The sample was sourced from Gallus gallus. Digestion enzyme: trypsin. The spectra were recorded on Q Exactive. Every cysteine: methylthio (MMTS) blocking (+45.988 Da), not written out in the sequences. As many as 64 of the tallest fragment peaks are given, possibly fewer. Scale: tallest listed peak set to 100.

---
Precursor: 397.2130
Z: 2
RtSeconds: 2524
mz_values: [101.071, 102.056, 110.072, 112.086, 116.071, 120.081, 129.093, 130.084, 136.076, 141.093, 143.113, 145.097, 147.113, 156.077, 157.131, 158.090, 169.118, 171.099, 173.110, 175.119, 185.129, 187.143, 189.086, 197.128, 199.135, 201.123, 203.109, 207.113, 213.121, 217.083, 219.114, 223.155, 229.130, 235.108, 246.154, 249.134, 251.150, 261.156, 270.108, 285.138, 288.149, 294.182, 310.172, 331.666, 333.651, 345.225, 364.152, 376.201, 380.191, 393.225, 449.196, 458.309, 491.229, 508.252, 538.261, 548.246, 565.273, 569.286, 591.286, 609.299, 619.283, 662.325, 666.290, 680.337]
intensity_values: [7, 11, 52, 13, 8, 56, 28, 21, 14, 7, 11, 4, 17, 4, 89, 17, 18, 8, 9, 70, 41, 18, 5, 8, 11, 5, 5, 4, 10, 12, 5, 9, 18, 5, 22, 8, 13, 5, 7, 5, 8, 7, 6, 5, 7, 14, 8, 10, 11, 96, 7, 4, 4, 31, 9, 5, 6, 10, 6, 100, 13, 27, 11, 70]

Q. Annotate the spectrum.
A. 175.119 [y1], 246.154 [y2], 393.225 [y3], 508.252 [y4], 609.299 [y5], 680.337 [y6], 185.129 [b2], 158.090 [y1-NH3], 229.130 [y2-NH3], 376.201 [y3-NH3], 491.229 [y4-NH3], 591.286 [y5-H2O], 662.325 [y6-H2O], 331.666 [y6-H2O^2+], 189.086 [TD-CO internal], 217.083 [TD internal], 219.114 [FA internal], 364.152 [TDF internal], 112.086 [R-NH3 immonium], 120.081 [F immonium]

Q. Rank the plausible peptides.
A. LATDFAR [99%]

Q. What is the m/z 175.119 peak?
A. The signal at m/z 175.119 is annotated y1: the last residue (R), charge 1+.